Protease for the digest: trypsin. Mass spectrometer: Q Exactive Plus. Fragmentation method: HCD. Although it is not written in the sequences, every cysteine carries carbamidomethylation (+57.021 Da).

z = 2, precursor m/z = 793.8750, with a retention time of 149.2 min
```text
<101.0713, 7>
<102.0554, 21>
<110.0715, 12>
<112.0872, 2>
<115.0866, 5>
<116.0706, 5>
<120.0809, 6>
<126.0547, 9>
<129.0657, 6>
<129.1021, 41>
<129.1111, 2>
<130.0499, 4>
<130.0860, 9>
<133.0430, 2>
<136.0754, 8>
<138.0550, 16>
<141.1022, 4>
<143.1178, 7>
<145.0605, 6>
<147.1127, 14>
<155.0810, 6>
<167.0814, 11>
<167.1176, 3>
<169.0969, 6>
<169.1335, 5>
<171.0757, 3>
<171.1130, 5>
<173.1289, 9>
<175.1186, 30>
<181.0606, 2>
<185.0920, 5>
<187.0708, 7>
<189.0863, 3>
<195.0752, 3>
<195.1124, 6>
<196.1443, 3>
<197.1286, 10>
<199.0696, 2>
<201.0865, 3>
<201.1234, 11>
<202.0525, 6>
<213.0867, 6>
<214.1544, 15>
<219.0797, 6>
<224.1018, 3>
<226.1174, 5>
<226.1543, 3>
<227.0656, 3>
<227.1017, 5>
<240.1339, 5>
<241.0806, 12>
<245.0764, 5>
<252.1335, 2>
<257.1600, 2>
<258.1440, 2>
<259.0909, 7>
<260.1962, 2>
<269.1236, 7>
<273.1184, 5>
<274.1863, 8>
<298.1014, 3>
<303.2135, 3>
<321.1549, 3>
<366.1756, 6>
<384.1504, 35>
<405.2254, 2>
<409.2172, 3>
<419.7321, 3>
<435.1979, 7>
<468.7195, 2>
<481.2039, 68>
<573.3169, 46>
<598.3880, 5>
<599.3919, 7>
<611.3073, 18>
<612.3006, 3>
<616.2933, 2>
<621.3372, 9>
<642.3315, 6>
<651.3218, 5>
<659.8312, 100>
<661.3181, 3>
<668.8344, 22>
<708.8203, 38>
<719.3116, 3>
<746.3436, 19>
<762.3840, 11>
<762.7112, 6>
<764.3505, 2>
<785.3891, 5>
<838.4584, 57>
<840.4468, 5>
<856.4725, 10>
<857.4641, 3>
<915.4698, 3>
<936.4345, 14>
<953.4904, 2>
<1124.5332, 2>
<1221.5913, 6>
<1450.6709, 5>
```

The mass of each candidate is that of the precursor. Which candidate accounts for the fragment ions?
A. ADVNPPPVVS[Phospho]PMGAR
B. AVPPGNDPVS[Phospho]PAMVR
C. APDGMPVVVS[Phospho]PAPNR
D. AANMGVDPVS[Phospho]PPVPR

AVPPGNDPVS[Phospho]PAMVR, labeled B. Per candidate, the matched b and y ions number 2 for A, 8 for B, 2 for C and 1 for D.

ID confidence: secure, 99%
Ion assignments:
Imm-R-NH3	112.0872
a2	143.1178
b2	171.1130
y1	175.1186
internal PPG	252.1335
y2-NH3	257.1600
internal PGN	269.1236
y2	274.1863
internal PPGN	366.1756
internal PGND	384.1504
y3	405.2254
y8-H3PO4²⁺	419.7321
y8²⁺	468.7195
internal PPGND	481.2039
y5	573.3169
y12-H3PO4²⁺	611.3073
y6-H3PO4	642.3315
y13-H3PO4²⁺	659.8312
y13²⁺	708.8203
y8-H3PO4	838.4584
y8	936.4345
y9-H3PO4	953.4904
y12-H3PO4	1221.5913